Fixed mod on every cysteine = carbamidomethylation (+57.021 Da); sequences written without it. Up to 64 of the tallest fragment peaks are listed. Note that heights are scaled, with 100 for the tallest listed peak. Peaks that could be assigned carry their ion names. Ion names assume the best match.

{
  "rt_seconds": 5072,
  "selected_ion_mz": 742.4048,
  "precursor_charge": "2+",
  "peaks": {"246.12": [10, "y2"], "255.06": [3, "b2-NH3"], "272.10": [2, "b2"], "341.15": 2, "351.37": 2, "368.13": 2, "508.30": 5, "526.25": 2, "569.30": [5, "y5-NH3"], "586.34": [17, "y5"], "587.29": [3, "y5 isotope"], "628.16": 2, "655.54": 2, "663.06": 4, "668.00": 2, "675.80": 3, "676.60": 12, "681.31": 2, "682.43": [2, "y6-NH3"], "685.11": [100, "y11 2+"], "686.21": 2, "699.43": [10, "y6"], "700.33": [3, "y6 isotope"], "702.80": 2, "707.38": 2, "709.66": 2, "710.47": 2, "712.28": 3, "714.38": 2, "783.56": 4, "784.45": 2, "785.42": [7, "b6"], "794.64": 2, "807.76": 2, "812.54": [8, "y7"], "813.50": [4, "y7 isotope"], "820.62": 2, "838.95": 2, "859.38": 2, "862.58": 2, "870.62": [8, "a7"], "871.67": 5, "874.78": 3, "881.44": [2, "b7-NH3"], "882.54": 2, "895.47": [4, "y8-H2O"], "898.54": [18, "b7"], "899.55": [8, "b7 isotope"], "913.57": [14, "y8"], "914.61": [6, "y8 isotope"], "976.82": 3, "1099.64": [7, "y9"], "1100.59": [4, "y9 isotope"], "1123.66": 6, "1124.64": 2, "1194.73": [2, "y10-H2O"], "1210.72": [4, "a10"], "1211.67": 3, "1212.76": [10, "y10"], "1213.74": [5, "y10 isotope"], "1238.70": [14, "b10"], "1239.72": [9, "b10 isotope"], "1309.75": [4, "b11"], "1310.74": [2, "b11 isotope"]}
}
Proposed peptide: DRLWTLLPNEAR
Conf.: 99%
Other candidates: nothing close
Mods: none
Formula: C66H106N20O19
Calculated monoisotopic mass: 1482.7943 Da
Intensity explained: 75%
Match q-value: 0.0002
Source protein: Large ribosomal subunit protein uL15A (rpl2802, P36585)
Protein positions: 76-87
Precursor neutral mass: 1482.795 Da
Residues whose order the peaks leave open: P8-E10

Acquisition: This one is from Schizosaccharomyces pombe OY26. Conditions of this sample: strain: oy26; material: whole cell lysate; extract: in-gel digest with AspN. Protease used: Asp-N. Measured on LTQ Orbitrap Elite (CID). Expect fragment mass errors of up to 0.5 m/z.